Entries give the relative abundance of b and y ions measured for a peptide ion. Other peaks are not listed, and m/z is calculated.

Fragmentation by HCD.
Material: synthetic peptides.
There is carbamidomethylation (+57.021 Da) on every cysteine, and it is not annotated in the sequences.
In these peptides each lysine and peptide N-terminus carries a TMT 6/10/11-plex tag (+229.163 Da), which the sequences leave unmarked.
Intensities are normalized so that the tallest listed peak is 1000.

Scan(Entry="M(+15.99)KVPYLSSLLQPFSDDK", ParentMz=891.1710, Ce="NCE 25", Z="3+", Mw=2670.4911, ions=[(868.02, 1000, "b11 2+"), (937.48, 820, "y6"), (803.99, 440, "b10 2+"), (747.44, 250, "b9 2+"), (469.25, 190, "y6 2+"), (1065.54, 130, "y7"), (1178.63, 90, "y8"), (690.90, 80, "b8 2+"), (376.28, 60, "y1"), (693.36, 60, "y4"), (491.30, 50, "y2"), (533.27, 50, "y7 2+"), (603.87, 50, "b6 2+"), (840.43, 50, "y5"), (1091.11, 40, "b15 2+"), (1148.62, 40, "b16 2+"), (1735.02, 40, "b11"), (417.27, 30, "b3 2+"), (606.33, 30, "y3"), (647.39, 30, "b7 2+"), (833.53, 30, "b3"), (990.08, 30, "b13 2+"), (1606.96, 30, "b10"), (547.33, 20, "b5 2+"), (1033.59, 20, "b14 2+"), (1465.77, 20, "y11"), (1493.88, 20, "b9"), (589.82, 10, "y8 2+"), (916.54, 10, "b12 2+"), (919.99, 10, "y14 2+")])

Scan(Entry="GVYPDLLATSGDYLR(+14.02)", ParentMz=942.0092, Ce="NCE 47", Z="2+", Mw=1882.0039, ions=[(287.19, 1000, "b1"), (386.26, 570, "b2"), (189.13, 470, "y1"), (761.40, 390, "b5"), (465.28, 270, "y3"), (549.32, 250, "b3"), (874.49, 100, "b6"), (302.22, 30, "y2"), (1122.62, 30, "y10"), (637.33, 20, "y5"), (724.36, 20, "y6"), (580.31, 10, "y4"), (896.45, 10, "y8"), (987.57, 10, "b7")])

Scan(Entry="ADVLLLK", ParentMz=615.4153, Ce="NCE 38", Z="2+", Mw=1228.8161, ions=[(416.23, 1000, "b2"), (376.28, 550, "y1"), (628.39, 540, "b4"), (515.30, 430, "b3"), (489.36, 390, "y2"), (741.47, 370, "b5"), (602.44, 350, "y3"), (715.53, 230, "y4"), (301.21, 220, "b1"), (814.60, 210, "y5"), (854.55, 160, "b6"), (929.62, 90, "y6")])

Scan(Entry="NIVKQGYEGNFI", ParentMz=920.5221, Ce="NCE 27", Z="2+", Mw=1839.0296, ions=[(854.97, 1000, "b11 2+"), (781.44, 820, "b10 2+"), (695.91, 580, "b8 2+"), (631.39, 200, "b7 2+"), (457.30, 180, "b2"), (556.37, 160, "b3"), (724.42, 120, "b9 2+"), (344.21, 110, "b1"), (913.62, 110, "b4"), (1284.68, 110, "y9"), (1041.68, 90, "b5"), (549.86, 80, "b6 2+"), (1383.75, 80, "y10"), (927.42, 70, "y8"), (1098.70, 40, "b6"), (1261.77, 40, "b7"), (1496.83, 40, "y11"), (279.17, 30, "y2"), (579.28, 20, "y5"), (742.34, 20, "y6"), (799.36, 20, "y7"), (1390.81, 20, "b8")])

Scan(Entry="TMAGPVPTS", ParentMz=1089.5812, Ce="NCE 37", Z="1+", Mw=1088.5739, ions=[(590.32, 1000, "b4"), (462.26, 650, "b2"), (533.30, 590, "b3"), (331.22, 420, "b1"), (786.44, 330, "b6"), (304.15, 250, "y3"), (687.37, 250, "b5"), (207.10, 30, "y2"), (984.54, 20, "b8")])

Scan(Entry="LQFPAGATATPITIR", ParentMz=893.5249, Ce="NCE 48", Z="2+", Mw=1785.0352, ions=[(343.25, 1000, "b1"), (471.31, 840, "b2"), (175.12, 410, "y1"), (618.38, 330, "b3"), (599.39, 130, "y5"), (786.47, 100, "b5"), (843.49, 100, "b6"), (1168.67, 90, "y12"), (288.20, 70, "y2"), (389.25, 60, "y3"), (914.53, 60, "b7"), (700.44, 30, "y6"), (771.47, 30, "y7"), (1071.62, 30, "y11"), (872.52, 20, "y8"), (1000.58, 20, "y10"), (1015.58, 20, "b8"), (1315.74, 20, "y13"), (715.43, 10, "b4")])

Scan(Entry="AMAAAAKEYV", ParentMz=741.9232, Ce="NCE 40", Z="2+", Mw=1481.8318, ions=[(301.21, 1000, "b1"), (503.28, 770, "b3"), (432.25, 740, "b2"), (574.32, 730, "b4"), (645.36, 680, "b5"), (716.40, 370, "b6"), (601.85, 320, "b8 2+"), (537.33, 240, "b7 2+"), (767.45, 210, "y4"), (838.49, 180, "y5"), (909.52, 140, "y6"), (980.56, 120, "y7"), (1051.60, 120, "y8"), (1182.64, 110, "y9"), (683.38, 70, "b9 2+"), (281.15, 20, "y2")])

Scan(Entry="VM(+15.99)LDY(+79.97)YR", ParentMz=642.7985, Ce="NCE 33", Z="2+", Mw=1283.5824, ions=[(581.21, 1000, "y3"), (329.24, 780, "b1"), (175.12, 670, "y1"), (704.39, 480, "b4"), (476.27, 160, "b2"), (809.32, 160, "y5"), (947.41, 160, "b5"), (1110.48, 140, "b6"), (338.18, 120, "y2"), (696.24, 110, "y4"), (956.36, 90, "y6"), (589.36, 70, "b3")])